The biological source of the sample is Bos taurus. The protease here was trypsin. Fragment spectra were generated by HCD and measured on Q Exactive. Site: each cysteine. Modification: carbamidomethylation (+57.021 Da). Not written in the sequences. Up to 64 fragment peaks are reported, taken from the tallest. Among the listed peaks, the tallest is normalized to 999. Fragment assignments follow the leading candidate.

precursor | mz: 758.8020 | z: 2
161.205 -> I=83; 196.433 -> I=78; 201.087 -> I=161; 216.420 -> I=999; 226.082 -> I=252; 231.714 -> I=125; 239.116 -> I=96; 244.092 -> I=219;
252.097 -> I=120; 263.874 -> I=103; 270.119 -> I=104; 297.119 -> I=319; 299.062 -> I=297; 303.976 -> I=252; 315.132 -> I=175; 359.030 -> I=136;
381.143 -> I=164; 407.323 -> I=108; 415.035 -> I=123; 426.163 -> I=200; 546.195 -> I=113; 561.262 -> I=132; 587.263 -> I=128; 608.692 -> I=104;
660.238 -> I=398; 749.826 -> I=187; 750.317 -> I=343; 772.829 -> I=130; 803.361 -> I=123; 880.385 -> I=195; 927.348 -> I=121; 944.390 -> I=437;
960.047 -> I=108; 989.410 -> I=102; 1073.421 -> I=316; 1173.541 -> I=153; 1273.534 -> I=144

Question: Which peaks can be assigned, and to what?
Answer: 226.08 [b2-H2O]; 244.09 [b2]; 270.12 [y2]; 297.12 [b3-H2O]; 315.13 [b3]; 426.16 [b4-H2O]; 546.20 [y4]; 660.24 [y5]; 880.39 [y8-CH4SO]; 927.35 [y8-NH3]; 944.39 [y8]; 1073.42 [y9]; 1273.53 [y11]

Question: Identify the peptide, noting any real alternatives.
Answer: ENAEEGQVNM(+15.99)ENH [99%]

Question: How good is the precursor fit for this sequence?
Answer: The expected m/z is 758.8021, making the error -0.1 ppm.